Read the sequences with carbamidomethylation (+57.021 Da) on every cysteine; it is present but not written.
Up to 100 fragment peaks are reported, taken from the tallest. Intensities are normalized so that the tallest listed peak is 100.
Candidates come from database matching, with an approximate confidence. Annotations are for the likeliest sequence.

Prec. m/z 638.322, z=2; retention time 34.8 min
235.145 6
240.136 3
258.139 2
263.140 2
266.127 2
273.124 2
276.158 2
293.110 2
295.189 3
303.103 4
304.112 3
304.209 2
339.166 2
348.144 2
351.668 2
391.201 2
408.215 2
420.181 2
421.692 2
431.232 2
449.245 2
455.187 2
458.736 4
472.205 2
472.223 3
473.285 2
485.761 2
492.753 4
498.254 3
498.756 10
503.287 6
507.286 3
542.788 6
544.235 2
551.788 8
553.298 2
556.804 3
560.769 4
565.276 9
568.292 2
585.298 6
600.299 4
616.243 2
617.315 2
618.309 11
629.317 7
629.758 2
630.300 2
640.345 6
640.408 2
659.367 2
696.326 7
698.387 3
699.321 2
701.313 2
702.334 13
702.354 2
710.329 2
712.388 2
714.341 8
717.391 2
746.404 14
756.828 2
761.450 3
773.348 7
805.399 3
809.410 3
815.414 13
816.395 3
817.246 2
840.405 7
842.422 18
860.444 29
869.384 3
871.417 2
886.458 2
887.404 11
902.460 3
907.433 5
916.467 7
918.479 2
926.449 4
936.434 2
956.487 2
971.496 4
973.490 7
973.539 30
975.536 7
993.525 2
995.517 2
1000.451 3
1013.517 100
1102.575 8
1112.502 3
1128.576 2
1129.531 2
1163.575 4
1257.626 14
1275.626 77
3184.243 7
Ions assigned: y2 276.16, b2 303.10, internal-DNIE 472.21, y4 503.29, y9-H2O(2+) 542.79, y9(2+) 551.79, y5-H2O 600.30, y5 618.31, precursor-H2O(2+) 629.32, y6 746.40, b6 773.35, y7-H2O 842.42, y7 860.44, b7-H2O 869.38, b7 887.40, y8-NH3 956.49, y8 973.54, y9 1102.58, b9-NH3 1112.50, b9 1129.53, precursor 1275.63
Best match: [+42.0106]-MEINKDNIEK
Chance of being right: 99%
Not ruled out: none in contention
PTMs: acetylation on the N-terminus
Share of listed intensity explained: 40%
Bonds covered: 9 of 9
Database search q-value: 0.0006
Observed mass: 1274.629 Da
Residues the ladder does not order: none

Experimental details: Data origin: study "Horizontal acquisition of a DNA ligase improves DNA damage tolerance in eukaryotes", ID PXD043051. The biological material was derived from Adineta vaga. Enzyme used for proteolysis: trypsin. Recorded on timsTOF Pro.